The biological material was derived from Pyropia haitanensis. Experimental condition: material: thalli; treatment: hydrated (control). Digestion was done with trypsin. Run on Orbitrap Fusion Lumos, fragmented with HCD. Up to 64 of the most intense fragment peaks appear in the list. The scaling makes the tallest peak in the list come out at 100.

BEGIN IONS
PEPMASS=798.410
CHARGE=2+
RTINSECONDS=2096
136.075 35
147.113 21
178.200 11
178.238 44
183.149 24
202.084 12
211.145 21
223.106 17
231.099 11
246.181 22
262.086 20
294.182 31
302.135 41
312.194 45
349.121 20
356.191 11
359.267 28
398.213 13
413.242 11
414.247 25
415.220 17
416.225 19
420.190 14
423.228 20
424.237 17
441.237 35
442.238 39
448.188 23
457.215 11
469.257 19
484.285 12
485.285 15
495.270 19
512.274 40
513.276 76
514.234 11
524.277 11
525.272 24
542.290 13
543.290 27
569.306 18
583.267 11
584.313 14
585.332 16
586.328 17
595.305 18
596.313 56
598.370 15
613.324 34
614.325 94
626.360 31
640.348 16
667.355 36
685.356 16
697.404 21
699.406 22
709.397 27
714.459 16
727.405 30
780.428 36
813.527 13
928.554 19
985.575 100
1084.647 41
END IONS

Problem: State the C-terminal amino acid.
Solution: K, that is, lysine.

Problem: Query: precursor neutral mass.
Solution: 1594.805 Da, found by subtracting 1.00728 from the m/z and multiplying the difference by 2.

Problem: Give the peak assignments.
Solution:
136.08: imm. Y
147.11: y1
223.11: a2
246.18: y2
359.27: y3
448.19: b5-CH4SO
484.29: y9-H2O^2+
714.46: y6
813.53: y7
928.55: y8
985.58: y9
1084.65: y10

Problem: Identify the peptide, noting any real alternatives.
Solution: YSGGM(ox)VGDVNQILVK (very high, 99%)

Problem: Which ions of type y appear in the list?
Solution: y1, y2, y3, y6, y7, y8, y9 and y10.

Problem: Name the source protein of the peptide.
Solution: Uncharacterized protein (I4F81_012594, A0ACC3CJY5, Pyropia yezoensis), residues 272 to 286.

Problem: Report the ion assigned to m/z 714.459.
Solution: mz=714.459; ion=y6; description=the last 6 residues (NQILVK), charge 1+

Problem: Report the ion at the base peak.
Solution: m/z 985.575 is labelled y9, which refers to the last 9 residues (GDVNQILVK), charge 1+.